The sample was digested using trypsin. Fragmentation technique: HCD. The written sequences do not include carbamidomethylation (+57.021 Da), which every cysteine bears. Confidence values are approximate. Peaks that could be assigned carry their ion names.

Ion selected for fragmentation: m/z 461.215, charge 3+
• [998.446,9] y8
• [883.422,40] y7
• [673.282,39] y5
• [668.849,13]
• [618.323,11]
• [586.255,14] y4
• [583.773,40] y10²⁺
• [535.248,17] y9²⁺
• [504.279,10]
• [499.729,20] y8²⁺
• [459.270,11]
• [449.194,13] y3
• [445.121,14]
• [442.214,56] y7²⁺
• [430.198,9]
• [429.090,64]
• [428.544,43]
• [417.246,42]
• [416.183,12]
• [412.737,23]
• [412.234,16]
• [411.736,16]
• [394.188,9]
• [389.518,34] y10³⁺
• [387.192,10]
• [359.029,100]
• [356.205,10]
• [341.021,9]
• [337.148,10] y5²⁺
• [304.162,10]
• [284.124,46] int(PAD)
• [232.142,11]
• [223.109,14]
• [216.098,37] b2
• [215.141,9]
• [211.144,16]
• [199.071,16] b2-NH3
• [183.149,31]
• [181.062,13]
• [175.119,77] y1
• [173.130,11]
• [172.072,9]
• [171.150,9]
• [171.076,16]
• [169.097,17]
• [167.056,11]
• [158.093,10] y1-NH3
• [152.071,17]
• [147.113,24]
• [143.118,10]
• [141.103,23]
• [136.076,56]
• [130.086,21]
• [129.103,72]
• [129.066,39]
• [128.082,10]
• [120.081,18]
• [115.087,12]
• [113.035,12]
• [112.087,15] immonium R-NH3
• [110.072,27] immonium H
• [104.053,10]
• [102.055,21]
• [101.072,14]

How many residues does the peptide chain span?
Its length is 12 residues.

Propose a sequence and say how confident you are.
TNPADPISHCNR (0.99)